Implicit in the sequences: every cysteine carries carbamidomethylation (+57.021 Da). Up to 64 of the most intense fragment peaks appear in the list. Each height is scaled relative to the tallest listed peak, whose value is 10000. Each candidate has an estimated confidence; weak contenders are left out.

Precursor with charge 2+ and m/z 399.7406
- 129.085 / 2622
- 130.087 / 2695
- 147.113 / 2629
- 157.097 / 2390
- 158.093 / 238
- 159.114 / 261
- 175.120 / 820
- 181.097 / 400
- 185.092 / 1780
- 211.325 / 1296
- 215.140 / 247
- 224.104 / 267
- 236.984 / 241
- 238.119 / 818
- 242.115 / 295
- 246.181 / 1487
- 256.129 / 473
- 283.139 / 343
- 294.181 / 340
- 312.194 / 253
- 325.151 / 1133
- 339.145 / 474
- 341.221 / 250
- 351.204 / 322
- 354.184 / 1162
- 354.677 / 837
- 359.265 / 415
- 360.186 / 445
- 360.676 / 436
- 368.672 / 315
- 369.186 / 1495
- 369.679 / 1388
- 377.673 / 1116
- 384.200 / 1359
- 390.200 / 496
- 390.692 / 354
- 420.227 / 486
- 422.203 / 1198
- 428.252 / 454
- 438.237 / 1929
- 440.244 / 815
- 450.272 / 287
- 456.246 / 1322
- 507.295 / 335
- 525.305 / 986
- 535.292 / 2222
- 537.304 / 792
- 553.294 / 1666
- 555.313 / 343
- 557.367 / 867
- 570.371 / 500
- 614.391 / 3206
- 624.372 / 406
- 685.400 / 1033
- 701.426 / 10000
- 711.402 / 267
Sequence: PSGPTLVK
Confidence: 0.99
Chemical formula: C36H63N9O11
Monoisotopic mass: 797.4647 Da
Bonds covered: 6 of 7
Protein's organism: Brucella abortus
Identified fragments: 130.09 (y1-NH3), 147.11 (y1), 157.10 (a2), 185.09 (b2), 215.14 (internal TL), 224.10 (b3-H2O), 238.12 (internal GPT-H2O), 242.12 (b3), 246.18 (y2), 256.13 (internal GPT), 294.18 (internal PTL-H2O), 312.19 (internal PTL), 359.27 (y3), 422.20 (b5-H2O), 525.31 (a6), 535.29 (b6-H2O), 553.29 (b6), 557.37 (y5), 614.39 (y6), 701.43 (y7)

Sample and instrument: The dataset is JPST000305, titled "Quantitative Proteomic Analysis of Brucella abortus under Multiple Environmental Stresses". Material from Brucella abortus was analysed. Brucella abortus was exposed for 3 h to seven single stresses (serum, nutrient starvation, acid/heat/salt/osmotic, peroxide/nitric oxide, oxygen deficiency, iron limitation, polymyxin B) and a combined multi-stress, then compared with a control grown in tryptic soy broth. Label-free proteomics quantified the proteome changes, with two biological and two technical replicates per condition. Conditions of this sample: strain: 104-M; material: cells. The proteins underwent trypsin digestion. Acquisition instrument: Q Exactive.